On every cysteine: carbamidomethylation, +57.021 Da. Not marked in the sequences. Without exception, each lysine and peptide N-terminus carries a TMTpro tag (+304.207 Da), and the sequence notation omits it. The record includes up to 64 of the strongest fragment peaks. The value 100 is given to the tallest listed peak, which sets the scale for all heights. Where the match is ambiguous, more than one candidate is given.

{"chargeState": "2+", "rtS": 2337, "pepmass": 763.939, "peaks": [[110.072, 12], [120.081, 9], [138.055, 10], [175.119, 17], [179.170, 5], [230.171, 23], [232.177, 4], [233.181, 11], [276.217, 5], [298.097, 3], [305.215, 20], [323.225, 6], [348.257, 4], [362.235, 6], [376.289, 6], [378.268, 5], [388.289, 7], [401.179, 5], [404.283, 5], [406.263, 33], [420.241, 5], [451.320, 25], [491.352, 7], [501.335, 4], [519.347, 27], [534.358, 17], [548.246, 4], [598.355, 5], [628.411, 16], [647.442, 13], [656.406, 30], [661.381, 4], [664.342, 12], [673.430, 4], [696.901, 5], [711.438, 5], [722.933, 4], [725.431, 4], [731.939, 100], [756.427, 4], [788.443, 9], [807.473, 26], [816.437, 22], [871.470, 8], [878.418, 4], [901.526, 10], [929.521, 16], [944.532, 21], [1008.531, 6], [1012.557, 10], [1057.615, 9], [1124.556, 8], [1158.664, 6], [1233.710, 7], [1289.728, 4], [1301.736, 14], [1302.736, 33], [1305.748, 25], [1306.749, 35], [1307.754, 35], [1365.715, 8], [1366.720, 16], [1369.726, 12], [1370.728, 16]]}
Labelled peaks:
- y_1, 451.320
- y_2, 598.355
- y_3, 711.438
- y_4, 871.470
- y_5, 1008.531
- b_1, 406.263
- b_2, 519.347
- b_3, 656.406
- b_4, 816.437
- b_5, 929.521
- y_2-CH4SO, 534.358
- y_3-CH4SO, 647.442
- y_4-CH4SO, 807.473
- y_5-CH4SO, 944.532
- y_6-CH4SO, 1057.615
- b_2-H2O, 501.335
- b_6-CH4SO, 1012.557
- a_1, 378.268
- a_2, 491.352
- a_3, 628.411
- a_4, 788.443
- a_5, 901.526
- precursor-CH4SO(2+), 731.939
- imm(H), 110.072
- cleaved tag, 305.215
Suggested sequence: TLHCLM[+15.9949]K
Match confidence: 99%
Mods: oxidation on M6
Molecular formula: C54[13C]14H117N13[15N]4O17S2
Backbone bonds with an ion: 6 of 6
Neutral mass: 1525.863 Da

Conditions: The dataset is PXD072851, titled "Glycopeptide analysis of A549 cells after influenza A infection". Experimental condition: organism: Homo sapiens; influenza A virus; strain: A549; material: cells; fraction: F13. Digestion: trypsin. Fragmentation: HCD.